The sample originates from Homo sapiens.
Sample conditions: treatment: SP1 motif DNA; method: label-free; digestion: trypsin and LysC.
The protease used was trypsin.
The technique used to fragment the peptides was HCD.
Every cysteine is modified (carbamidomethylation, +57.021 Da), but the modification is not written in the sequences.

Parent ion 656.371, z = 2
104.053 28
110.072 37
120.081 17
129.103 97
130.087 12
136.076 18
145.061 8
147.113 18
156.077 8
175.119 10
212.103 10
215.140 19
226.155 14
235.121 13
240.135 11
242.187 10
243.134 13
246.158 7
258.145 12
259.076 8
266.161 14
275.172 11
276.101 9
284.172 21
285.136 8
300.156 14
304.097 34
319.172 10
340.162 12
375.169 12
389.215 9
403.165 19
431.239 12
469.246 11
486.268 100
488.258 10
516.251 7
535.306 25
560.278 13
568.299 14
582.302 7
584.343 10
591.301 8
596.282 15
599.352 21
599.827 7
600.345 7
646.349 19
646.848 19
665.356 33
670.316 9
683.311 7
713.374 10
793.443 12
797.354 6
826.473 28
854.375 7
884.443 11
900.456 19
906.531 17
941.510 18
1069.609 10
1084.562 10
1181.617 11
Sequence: LEKDNLLPNQK (prob. 99%)
Monoisotopic mass: 1310.7194 Da; Matched intensity: 41%; Precursor neutral mass: 1310.727 Da; Order not shown by the fragments: D4-L6
Ions assigned: 129.103 -> y1-H2O; 130.087 -> y1-NH3; 147.113 -> y1; 215.140 -> a2; 243.134 -> b2; 258.145 -> y2-NH3; 275.172 -> y2; 340.162 -> int PNQ; 389.215 -> y3; 469.246 -> y4-NH3; 486.268 -> y4; 535.306 -> y9(2+); 599.352 -> y5; 599.827 -> y10(2+); 826.473 -> b7; 941.510 -> y8; 1069.609 -> y9; 1181.617 -> y10-NH3